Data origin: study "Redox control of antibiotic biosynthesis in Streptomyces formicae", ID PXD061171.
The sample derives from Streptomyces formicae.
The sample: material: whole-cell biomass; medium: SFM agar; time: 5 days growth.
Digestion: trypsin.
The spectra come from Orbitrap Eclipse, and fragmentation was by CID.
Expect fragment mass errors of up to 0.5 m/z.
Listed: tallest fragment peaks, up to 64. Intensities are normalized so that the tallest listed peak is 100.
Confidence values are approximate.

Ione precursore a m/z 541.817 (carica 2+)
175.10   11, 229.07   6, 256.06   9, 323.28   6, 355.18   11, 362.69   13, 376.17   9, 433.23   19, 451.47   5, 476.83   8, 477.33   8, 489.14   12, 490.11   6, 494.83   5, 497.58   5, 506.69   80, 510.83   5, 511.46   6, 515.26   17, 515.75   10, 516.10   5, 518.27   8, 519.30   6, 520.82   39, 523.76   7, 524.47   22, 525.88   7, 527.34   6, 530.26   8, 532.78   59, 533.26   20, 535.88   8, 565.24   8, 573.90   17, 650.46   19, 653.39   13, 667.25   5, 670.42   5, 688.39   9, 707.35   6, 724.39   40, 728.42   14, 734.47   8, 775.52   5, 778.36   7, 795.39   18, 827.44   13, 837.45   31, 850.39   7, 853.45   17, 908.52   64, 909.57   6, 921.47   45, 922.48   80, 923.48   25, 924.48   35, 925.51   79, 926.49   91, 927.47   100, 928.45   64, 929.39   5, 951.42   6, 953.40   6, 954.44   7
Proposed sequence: (tmtpro)-QGYALAR, probability 0.98
Mods: a TMTpro tag on the N-terminus
Intensity explained: 21%
Cleavages seen: 5 of 6
Organism: Streptomyces formicae
Precursor neutral mass: 1081.619 Da
What each peak is:
175.10   11 "y1", 229.07   6 "y2-NH3", 256.06   9 "none", 323.28   6 "none", 355.18   11 "none", 362.69   13 "none", 376.17   9 "none", 433.23   19 "b1", 451.47   5 "none", 476.83   8 "none", 477.33   8 "none", 489.14   12 "none", 490.11   6 "none", 494.83   5 "none", 497.58   5 "none", 506.69   80 "none", 510.83   5 "none", 511.46   6 "none", 515.26   17 "none", 515.75   10 "none", 516.10   5 "none", 518.27   8 "none", 519.30   6 "none", 520.82   39 "none", 523.76   7 "none", 524.47   22 "none", 525.88   7 "none", 527.34   6 "none", 530.26   8 "none", 532.78   59 "prec-H2O 2+", 533.26   20 "none", 535.88   8 "none", 565.24   8 "none", 573.90   17 "none", 650.46   19 "y6", 653.39   13 "b3", 667.25   5 "none", 670.42   5 "none", 688.39   9 "none", 707.35   6 "b4-NH3", 724.39   40 "b4", 728.42   14 "none", 734.47   8 "none", 775.52   5 "none", 778.36   7 "none", 795.39   18 "none", 827.44   13 "none", 837.45   31 "b5", 850.39   7 "none", 853.45   17 "none", 908.52   64 "b6", 909.57   6 "b6 13C", 921.47   45 "none", 922.48   80 "none", 923.48   25 "none", 924.48   35 "none", 925.51   79 "none", 926.49   91 "none", 927.47   100 "none", 928.45   64 "none", 929.39   5 "none", 951.42   6 "none", 953.40   6 "none", 954.44   7 "none"